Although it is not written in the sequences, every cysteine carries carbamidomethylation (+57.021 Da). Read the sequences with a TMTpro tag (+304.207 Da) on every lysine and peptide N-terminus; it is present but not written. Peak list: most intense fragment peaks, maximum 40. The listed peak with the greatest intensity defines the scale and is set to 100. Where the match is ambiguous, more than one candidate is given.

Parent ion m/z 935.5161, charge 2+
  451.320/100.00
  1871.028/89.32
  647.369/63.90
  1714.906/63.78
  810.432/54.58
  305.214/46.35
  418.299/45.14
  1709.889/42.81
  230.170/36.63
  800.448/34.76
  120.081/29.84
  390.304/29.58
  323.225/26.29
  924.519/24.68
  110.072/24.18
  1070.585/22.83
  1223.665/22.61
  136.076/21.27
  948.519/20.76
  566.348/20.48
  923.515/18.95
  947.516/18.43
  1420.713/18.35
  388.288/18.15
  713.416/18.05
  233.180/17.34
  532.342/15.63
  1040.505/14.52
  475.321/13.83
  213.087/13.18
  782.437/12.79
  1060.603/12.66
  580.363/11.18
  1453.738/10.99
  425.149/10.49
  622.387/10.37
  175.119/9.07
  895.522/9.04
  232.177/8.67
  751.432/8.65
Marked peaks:
120.081	immonium F
136.076	immonium Y
305.214	cleaved tag
390.304	a1
418.299	b1
451.320	y1
532.342	b2
566.348	y2
647.369	b3
713.416	y3
782.437	y4-H2O
800.448	y4
810.432	b4
895.522	a5
923.515	b5
947.516	y5
948.519	y5 isotope
1060.603	y6
1070.585	b6
1223.665	y7
Ranking:
* INDYIFSFDK | 99%
Mods: only the fixed ones | Formula: C76[13C]14H134N14[15N]4O24 | Calculated monoisotopic mass: 1869.0169 Da | Share of listed intensity explained: 57% | Cleavages seen: 9 of 9 | Protein: Arginine--tRNA ligase, cytoplasmic (RARS, A0A9F2KUR9) | Location: 516-525 | Observed mass: 1869.018 Da | Order not fixed by the main ion series: none

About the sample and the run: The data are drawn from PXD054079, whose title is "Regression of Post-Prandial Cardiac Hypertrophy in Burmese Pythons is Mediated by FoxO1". organism=Python bivittatus. Experimental condition: material: heart ventricle tissue; mixed: pooled feeding timepoints (TMT multiplex). The peptides come from proteins digested with trypsin. Source instrument: Q Exactive HF-X. Charge deconvolution was applied to those fragments whose charge was readable.